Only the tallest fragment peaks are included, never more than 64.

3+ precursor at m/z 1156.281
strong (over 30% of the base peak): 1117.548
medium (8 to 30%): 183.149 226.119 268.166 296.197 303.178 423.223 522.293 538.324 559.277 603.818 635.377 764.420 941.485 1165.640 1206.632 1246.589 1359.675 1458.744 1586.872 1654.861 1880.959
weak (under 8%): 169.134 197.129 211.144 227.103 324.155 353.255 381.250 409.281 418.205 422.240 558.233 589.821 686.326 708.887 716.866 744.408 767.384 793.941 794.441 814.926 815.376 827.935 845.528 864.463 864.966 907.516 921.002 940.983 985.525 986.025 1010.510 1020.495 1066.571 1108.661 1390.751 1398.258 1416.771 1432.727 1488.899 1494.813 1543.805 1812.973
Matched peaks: 303.178 y2, 418.205 y3, 1020.495 y8, 1117.548 y9, 559.277 y9^2, 1246.589 y10, 1359.675 y11, 1458.744 y12, 1654.861 y14, 827.935 y14^2, 1880.959 y16, 940.983 y16^2, 1543.805 y27^2, 268.166 b3, 381.250 b4, 1066.571 b10, 1165.640 b11, 1390.751 b13, 744.408 b14^2, 1586.872 b15, 793.941 b15^2, 1812.973 b17, 1494.813 y27-H3PO4^2, 1488.899 b15-H3PO4, 353.255 a4, 169.134 int. PV-CO, 183.149 int. PI-CO, 197.129 int. PV, 211.144 int. PI, 226.119 int. PQ, 227.103 int. PE, 296.197 int. PVV, 324.155 int. PEP, 409.281 int. PVVL, 422.240 int. VPQP, 423.223 int. PVPE, 522.293 int. PEPVV, 538.324 int. PVVLE, 558.233 int. PPS[+79.9663]PV, 635.377 int. PEPVVL, 686.326 int. PPS[+79.9663]PVK, 794.441 b15^2 isotope, 941.485 y16^2 isotope
Putative IDs:
1. VAPIPPS[+79.9663]PVKVPQPVPEPVVLEPPQMFVDQR, confident
Modifications: phosphorylation on S7
Intensity explained: 79%
Order taken from the database: V1-P3, P5-K10, P12-Q13, P16-E17, P18-V19, P24-V28, Q30-R31

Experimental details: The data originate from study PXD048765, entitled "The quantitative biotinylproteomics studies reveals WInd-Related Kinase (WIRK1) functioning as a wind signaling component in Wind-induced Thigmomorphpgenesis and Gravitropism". Sample source (organism): Arabidopsis thaliana. Experimental condition: material: aerial parts; treatment: wind 4 m/s for 5 min; genotype: MKK2-TurboID transgenic. Instrument used: Orbitrap Fusion Lumos.